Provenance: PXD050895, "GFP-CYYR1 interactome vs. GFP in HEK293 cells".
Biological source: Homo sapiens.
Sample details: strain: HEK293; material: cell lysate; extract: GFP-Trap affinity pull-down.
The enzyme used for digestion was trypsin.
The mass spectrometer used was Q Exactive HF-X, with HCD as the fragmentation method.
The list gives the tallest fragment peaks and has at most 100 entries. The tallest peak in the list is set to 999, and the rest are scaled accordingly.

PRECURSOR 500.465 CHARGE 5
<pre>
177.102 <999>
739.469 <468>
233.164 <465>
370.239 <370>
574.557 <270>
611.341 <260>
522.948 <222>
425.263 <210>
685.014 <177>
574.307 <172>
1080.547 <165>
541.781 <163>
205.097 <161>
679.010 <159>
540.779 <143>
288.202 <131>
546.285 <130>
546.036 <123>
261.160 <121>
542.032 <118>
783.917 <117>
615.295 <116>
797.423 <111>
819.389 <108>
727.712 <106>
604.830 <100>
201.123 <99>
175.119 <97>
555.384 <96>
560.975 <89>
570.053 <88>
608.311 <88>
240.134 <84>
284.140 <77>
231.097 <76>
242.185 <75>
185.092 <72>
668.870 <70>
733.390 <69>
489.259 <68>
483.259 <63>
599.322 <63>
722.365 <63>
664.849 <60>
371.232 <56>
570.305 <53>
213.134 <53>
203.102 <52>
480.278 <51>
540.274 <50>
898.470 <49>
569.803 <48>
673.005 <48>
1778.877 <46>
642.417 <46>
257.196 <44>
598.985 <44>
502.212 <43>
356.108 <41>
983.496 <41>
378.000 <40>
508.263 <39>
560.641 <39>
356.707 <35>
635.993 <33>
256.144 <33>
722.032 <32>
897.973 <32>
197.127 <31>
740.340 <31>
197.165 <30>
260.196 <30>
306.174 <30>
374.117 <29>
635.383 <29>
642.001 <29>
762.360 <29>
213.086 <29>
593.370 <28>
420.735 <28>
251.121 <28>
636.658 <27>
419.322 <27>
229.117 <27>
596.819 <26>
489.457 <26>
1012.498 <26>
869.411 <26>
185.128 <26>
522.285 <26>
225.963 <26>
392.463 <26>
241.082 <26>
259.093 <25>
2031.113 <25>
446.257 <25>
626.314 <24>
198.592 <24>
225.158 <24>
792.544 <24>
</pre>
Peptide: GFLKEEDLTEKKPWWWHLR
Estimated confidence: confident
PTMs: none
Formula: C120H172N30O29
Calculated mass: 2497.2906 Da
Share of listed intensity explained: 55%
Bond coverage: 17 of 18
Protein: Cystathionine beta-synthase (CBS, P35520)
Location: 395-413
Taxon: Homo sapiens
Precursor neutral mass: 2497.289 Da
Residues the ladder does not order: G1-F2
Peak labels: y1 = 175.12; a2 = 177.10; internal DL-CO = 201.12; internal TE-CO = 203.10; b2 = 205.10; internal TE-H2O = 213.09; y3 2+ = 213.13; internal DL = 229.12; internal TE = 231.10; internal FL-CO = 233.16; internal EE-H2O = 241.08; internal LK = 242.19; internal PW-CO = 256.14; internal KK = 257.20; internal EE = 259.09; internal FL = 261.16; internal PW = 284.14; y2 = 288.20; y4 2+ = 306.17; internal EED-H2O = 356.11; internal EED = 374.12; y3 = 425.26; y9 3+ = 446.26; internal KEED = 502.21; b9-H2O 2+ = 508.26; y11 3+ = 522.95; y7 2+ = 540.78; y12 3+ = 560.64; y13 3+ = 598.99; y13 3+ isotope = 599.32; y8 2+ = 604.83; y4 = 611.34; y14 3+ = 642.00; y9 2+ = 668.87; y15 3+ = 685.01; y16 3+ = 727.71; y10 2+ = 733.39; y11 2+ = 783.92; y5 = 797.42; b7 = 819.39; y13 2+ = 897.97; y13 2+ isotope = 898.47; y6 = 983.50; y7 = 1080.55